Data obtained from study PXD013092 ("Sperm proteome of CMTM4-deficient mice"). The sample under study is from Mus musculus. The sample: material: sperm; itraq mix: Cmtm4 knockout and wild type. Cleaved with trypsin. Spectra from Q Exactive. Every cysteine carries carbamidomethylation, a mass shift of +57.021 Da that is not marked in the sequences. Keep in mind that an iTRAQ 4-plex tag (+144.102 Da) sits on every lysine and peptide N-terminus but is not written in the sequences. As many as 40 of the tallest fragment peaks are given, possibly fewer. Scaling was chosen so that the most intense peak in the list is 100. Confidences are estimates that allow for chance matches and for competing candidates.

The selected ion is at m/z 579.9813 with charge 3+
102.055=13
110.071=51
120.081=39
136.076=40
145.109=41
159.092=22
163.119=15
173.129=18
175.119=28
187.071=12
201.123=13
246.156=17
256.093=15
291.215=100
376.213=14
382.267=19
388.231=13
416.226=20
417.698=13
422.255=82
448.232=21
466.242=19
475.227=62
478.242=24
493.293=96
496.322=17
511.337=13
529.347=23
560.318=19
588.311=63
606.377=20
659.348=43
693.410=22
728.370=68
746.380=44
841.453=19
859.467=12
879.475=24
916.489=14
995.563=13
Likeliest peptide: SENIASLGESLAMK
P(correct): 0.99
Not ruled out: none
Modifications: only the fixed ones; Molecular formula: C68[13C]6H128N18[15N]2O25S; Calculated mass: 1736.9222 Da; Error: -0.1 ppm; Matched intensity: 64%; Bonds covered: 11 of 13; Taxon: Mus musculus
Fragment matches:
102.055,Imm-E
145.109,tag ion
173.129,int SL-CO
187.071,int GE
201.123,int SL
291.215,y1
422.255,y2
475.227,b3
493.293,y3
560.318,a4
588.311,b4
606.377,y4
659.348,b5
693.410,y5
728.370,b6-H2O
746.380,b6
841.453,b7-H2O
859.467,b7
879.475,y7
916.489,b8